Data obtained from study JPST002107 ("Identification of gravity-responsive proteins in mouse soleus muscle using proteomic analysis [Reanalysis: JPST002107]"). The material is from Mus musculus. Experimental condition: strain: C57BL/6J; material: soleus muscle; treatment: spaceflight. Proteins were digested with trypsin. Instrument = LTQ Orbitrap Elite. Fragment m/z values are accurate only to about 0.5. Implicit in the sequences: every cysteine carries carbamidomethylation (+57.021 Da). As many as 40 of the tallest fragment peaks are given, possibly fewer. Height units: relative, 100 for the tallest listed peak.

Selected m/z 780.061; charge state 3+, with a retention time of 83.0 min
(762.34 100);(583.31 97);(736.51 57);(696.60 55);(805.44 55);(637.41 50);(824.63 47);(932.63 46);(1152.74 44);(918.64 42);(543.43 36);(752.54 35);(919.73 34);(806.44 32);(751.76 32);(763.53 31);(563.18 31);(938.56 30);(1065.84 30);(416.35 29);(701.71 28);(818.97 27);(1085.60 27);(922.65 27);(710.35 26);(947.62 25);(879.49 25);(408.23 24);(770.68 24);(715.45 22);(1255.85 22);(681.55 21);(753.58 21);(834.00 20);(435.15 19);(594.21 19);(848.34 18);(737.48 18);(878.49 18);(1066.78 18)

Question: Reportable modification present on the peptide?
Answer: Yes. What should be reported: cyclisation to pyroglutamate on the N-terminus.

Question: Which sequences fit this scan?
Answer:
* [Gln->pyro-Glu]-QREADIQNFTSFISKDSIQK (0.99)

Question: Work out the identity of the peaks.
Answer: 805.44 y7, 918.64 y8, 1065.84 y9, 1152.74 y10, 878.49 y15^2+, 583.31 b5, 824.63 b7, 938.56 b8, 1085.60 b9, 543.43 b9^2+, 594.21 b10^2+, 637.41 b11^2+, 932.63 b16^2+, 806.44 y7 13C, 1066.78 y9 13C

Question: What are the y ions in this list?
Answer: y7, y8, y9, y10 and y15.

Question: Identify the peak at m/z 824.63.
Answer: At m/z 824.63 the ion is b7, which denotes the first 7 residues (QREADIQ), charge 1+.

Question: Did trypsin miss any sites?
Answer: Cleavage was missed after R2 and K15, for a total of 2.